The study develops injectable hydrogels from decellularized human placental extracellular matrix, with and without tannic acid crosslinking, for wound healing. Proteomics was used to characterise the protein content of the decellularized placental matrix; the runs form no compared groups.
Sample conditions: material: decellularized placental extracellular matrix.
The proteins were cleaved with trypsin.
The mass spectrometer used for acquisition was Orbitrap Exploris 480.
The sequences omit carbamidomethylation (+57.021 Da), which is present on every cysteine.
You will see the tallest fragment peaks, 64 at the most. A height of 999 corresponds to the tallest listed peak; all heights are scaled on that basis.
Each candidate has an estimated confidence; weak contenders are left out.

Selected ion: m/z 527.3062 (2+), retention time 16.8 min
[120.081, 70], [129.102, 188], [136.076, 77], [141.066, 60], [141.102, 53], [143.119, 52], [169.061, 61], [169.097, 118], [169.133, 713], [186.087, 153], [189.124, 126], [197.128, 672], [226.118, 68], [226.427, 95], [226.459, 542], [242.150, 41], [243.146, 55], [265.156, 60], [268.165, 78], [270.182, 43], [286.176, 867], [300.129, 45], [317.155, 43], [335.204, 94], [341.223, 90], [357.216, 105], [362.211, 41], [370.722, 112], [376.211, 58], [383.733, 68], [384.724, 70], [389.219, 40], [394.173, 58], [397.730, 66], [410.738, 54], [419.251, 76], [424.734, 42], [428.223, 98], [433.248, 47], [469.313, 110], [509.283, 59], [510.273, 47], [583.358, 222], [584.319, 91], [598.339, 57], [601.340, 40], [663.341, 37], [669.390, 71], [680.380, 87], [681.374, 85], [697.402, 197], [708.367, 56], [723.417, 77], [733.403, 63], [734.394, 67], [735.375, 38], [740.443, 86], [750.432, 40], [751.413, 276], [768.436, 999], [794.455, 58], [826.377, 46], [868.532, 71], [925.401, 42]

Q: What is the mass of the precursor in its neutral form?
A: Neutral mass: 1052.598 Da; formula: (m/z − 1.00728) × 2.

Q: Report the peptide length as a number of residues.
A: The peptide is 11 residues long.

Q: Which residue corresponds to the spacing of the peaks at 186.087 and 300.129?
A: That is a gap of 114.042, so it matches asparagine (N) (residue mass 114.043).

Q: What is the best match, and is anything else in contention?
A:
* ANNKVGLAPVA (99%)

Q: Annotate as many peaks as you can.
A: internal-AP-CO (141.10), b2-NH3 (169.06), internal-AP (169.10), internal-PV-CO (169.13), b2 (186.09), y2 (189.12), internal-PV (197.13), internal-GLA (242.15), internal-NK (243.15), y3-H2O (268.17), internal-VGL (270.18), y3 (286.18), b3 (300.13), y4 (357.22), b8-NH3 2+ (376.21), b8 2+ (384.72), b9-NH3 2+ (424.73), b4 (428.22), b9 2+ (433.25), b5-H2O (509.28), b5-NH3 (510.27), b6 (584.32), b7-NH3 (680.38), b7 (697.40), a8 (740.44), b8-H2O (750.43), b8-NH3 (751.41), b8 (768.44), y9 (868.53)

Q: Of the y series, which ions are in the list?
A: y2, y3, y4 and y9.